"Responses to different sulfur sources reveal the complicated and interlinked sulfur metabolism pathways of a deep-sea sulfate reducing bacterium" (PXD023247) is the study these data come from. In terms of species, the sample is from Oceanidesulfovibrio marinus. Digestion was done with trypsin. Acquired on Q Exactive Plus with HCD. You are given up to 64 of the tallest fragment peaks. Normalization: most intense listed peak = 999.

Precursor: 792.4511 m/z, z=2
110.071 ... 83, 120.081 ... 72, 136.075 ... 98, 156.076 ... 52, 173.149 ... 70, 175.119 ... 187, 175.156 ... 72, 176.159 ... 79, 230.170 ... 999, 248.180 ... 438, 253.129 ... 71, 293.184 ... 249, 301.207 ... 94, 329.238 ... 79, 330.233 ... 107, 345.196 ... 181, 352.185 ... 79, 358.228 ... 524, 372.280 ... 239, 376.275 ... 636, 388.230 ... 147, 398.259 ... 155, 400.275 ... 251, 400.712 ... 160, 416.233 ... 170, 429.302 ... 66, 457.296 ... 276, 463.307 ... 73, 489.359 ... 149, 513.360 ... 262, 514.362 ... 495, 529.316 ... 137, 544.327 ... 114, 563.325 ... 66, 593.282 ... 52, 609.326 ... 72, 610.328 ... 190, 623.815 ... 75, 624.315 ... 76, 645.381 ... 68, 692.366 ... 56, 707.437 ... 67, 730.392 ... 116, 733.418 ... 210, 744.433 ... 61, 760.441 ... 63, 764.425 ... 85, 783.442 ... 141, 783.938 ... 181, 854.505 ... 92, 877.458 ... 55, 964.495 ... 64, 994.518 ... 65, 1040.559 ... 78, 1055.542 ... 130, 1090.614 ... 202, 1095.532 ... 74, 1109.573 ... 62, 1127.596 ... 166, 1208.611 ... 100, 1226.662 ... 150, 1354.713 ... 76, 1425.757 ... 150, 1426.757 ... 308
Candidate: (tmt)-QVSGEFSMIK(tmt)
P(correct): 99%
PTMs: a TMT 6/10/11-plex tag on the N-terminus and a TMT 6/10/11-plex tag on K10
Theoretical neutral mass: 1582.8795 Da
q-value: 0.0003
Source protein: Delta-aminolevulinic acid dehydratase (hemB, A0A6P1ZKU2)
Location: 274-283
Observed mass: 1582.888 Da
Peak annotations:
110.071 ... 83 "unassigned", 120.081 ... 72 "F immonium", 136.075 ... 98 "unassigned", 156.076 ... 52 "unassigned", 173.149 ... 70 "unassigned", 175.119 ... 187 "unassigned", 175.156 ... 72 "unassigned", 176.159 ... 79 "unassigned", 230.170 ... 999 "tag ion", 248.180 ... 438 "unassigned", 253.129 ... 71 "unassigned", 293.184 ... 249 "unassigned", 301.207 ... 94 "unassigned", 329.238 ... 79 "unassigned", 330.233 ... 107 "a1", 345.196 ... 181 "unassigned", 352.185 ... 79 "unassigned", 358.228 ... 524 "b1", 372.280 ... 239 "unassigned", 376.275 ... 636 "y1", 388.230 ... 147 "unassigned", 398.259 ... 155 "unassigned", 400.275 ... 251 "unassigned", 400.712 ... 160 "unassigned", 416.233 ... 170 "unassigned", 429.302 ... 66 "a2", 457.296 ... 276 "b2", 463.307 ... 73 "unassigned", 489.359 ... 149 "y2", 513.360 ... 262 "unassigned", 514.362 ... 495 "unassigned", 529.316 ... 137 "unassigned", 544.327 ... 114 "b3", 563.325 ... 66 "unassigned", 593.282 ... 52 "unassigned", 609.326 ... 72 "unassigned", 610.328 ... 190 "unassigned", 623.815 ... 75 "unassigned", 624.315 ... 76 "unassigned", 645.381 ... 68 "unassigned", 692.366 ... 56 "unassigned", 707.437 ... 67 "y4", 730.392 ... 116 "b5", 733.418 ... 210 "unassigned", 744.433 ... 61 "unassigned", 760.441 ... 63 "unassigned", 764.425 ... 85 "unassigned", 783.442 ... 141 "prec-H2O^2", 783.938 ... 181 "prec-NH3^2", 854.505 ... 92 "y5", 877.458 ... 55 "b6", 964.495 ... 64 "b7", 994.518 ... 65 "unassigned", 1040.559 ... 78 "y7", 1055.542 ... 130 "unassigned", 1090.614 ... 202 "unassigned", 1095.532 ... 74 "b8", 1109.573 ... 62 "y8-H2O", 1127.596 ... 166 "y8", 1208.611 ... 100 "b9", 1226.662 ... 150 "y9", 1354.713 ... 76 "unassigned", 1425.757 ... 150 "unassigned", 1426.757 ... 308 "unassigned"